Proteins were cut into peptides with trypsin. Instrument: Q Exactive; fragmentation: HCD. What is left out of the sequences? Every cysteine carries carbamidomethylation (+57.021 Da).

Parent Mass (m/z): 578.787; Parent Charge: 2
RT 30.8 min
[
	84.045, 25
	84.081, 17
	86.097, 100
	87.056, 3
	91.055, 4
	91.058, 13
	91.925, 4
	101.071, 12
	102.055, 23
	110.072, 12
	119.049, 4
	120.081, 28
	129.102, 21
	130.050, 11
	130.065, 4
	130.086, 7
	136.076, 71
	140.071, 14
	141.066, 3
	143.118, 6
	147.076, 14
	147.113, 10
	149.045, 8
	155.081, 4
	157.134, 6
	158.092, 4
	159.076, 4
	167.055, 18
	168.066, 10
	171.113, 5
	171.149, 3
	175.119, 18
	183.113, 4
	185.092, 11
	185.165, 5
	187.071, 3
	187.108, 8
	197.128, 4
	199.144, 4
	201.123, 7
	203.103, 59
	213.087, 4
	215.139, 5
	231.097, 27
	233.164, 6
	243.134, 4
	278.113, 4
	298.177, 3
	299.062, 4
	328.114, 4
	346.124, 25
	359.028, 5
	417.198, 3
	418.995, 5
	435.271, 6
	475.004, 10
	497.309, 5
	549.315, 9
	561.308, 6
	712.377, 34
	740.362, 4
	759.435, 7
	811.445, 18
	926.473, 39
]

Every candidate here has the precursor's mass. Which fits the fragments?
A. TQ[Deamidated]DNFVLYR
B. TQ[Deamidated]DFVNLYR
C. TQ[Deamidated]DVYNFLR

C, peptide TQ[Deamidated]DVYNFLR. Matched ions (b and y): 5 for A, 5 for B and 8 for C.

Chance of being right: 99%
Identified fragments:
- immonium L/I, 86.097
- immonium N, 87.056
- immonium F, 120.081
- immonium Y, 136.076
- y(1)-NH3, 158.092
- y(1), 175.119
- a(2), 203.103
- b(2)-H2O, 213.087
- b(2), 231.097
- int YN, 278.113
- b(3)-H2O, 328.114
- b(3), 346.124
- y(3), 435.271
- y(4), 549.315
- y(5), 712.377
- y(6), 811.445
- y(7), 926.473